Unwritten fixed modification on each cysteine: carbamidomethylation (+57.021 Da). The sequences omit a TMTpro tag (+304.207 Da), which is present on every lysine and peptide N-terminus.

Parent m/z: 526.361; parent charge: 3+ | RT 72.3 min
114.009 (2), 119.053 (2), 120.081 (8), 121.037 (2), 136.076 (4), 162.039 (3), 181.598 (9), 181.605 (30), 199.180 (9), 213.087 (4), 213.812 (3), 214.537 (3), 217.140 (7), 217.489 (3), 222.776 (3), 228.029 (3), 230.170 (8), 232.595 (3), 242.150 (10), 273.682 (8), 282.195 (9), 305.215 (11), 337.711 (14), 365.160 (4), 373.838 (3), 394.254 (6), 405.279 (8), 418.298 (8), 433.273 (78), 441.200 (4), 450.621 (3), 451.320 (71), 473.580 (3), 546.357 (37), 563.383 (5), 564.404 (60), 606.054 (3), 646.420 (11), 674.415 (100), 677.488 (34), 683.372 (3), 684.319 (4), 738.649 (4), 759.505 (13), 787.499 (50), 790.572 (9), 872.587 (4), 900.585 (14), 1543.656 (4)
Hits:
* QLQLLLLK (prob. 0.90)
* QLQLILLK (prob. 0.05)
The sequence fits with Ile and with Leu.
Calculated mass: 1576.0573 Da
Explained intensity: 73%
Order not shown by the fragments: none
Peaks accounted for (first sequence):
internal LQ 242.150
tag ion 305.215
a_1 405.279
b_1 433.273
y_1 451.320
b_2 546.357
y_2 564.404
a_3 646.420
b_3 674.415
y_3 677.488
a_4 759.505
b_4 787.499
y_4 790.572
a_5 872.587
b_5 900.585

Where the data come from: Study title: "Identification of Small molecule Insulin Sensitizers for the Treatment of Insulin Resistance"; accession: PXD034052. Species sampled: Mus musculus. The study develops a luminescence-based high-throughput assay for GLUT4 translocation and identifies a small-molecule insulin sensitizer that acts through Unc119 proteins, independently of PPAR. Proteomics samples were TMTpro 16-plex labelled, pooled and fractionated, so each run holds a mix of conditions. Sample conditions: multiplex: pooled TMTpro-16plex channels of mixed experimental conditions. Digestion enzyme: trypsin. Note that the data were acquired on Orbitrap Eclipse with HCD fragmentation.